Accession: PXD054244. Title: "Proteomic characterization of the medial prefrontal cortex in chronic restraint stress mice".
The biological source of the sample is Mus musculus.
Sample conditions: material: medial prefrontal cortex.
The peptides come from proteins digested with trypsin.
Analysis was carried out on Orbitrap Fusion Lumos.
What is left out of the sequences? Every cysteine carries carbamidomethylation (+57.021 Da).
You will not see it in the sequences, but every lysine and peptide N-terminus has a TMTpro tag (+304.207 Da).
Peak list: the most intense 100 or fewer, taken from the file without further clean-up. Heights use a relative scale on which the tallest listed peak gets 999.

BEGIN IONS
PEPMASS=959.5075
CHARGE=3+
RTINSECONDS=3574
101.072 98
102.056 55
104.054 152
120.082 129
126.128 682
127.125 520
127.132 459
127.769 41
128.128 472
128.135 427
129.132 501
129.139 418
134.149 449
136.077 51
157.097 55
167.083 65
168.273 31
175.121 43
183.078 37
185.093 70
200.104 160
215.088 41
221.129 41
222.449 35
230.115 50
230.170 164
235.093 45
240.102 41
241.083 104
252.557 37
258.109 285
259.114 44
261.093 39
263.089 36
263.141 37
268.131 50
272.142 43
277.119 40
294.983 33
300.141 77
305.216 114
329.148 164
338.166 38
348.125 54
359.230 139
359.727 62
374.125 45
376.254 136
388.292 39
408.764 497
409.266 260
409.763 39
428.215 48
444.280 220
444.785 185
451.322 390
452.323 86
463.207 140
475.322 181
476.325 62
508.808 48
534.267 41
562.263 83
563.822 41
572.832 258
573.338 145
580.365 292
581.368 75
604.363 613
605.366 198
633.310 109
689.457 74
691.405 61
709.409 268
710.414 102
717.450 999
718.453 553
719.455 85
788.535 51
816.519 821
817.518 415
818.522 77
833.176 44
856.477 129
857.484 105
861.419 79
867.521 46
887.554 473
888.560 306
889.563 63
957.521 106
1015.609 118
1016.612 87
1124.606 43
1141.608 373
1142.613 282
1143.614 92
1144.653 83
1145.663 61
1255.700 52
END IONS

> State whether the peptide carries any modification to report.
No, none to report.

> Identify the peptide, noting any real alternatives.
1. AVEIVAQEMMTDLPSTFEEK, probability 99%

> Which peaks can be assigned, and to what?
101.072 Imm-Q, 102.056 Imm-E, 104.054 Imm-M, 120.082 Imm-F, 126.128 tag reporter, 127.125 tag reporter, 127.132 tag reporter, 128.128 tag reporter, 128.135 tag reporter, 129.132 tag reporter, 129.139 tag reporter, 134.149 tag reporter, 157.097 internal PS-CO, 167.083 internal PS-H2O, 185.093 internal PS, 200.104 internal AQ, 230.115 internal QE-CO, 235.093 internal MM-CO, 258.109 internal QE, 259.114 internal QE isotope, 261.093 internal EM, 263.089 internal MM, 277.119 internal FE, 305.216 intact tag, 329.148 internal AQE, 348.125 internal MTD, 376.254 b1, 428.215 internal VAQE, 451.322 y1, 452.323 y1 isotope, 475.322 b2, 476.325 b2 isotope, 580.365 y2, 581.368 y2 isotope, 604.363 b3, 605.366 b3 isotope, 689.457 a4, 691.405 y3-H2O, 709.409 y3, 710.414 y3 isotope, 717.450 b4, 718.453 b4 isotope, 719.455 b4 2nd isotope, 816.519 b5, 817.518 b5 isotope, 818.522 b5 2nd isotope, 856.477 y4, 857.484 y4 isotope, 887.554 b6, 888.560 b6 isotope, 889.563 b6 2nd isotope, 957.521 y5, 1015.609 b7, 1016.612 b7 isotope, 1141.608 y7, 1142.613 y7 isotope, 1143.614 y7 2nd isotope, 1144.653 b8, 1145.663 b8 isotope

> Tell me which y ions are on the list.
y1, y2, y3, y4, y5 and y7.

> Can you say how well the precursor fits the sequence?
Since the calculated m/z is 959.5021, the error works out to +5.6 ppm.

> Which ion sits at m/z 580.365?
The peak at m/z 580.365 is assigned to y2, which represents the last 2 residues (EK), charge 1+.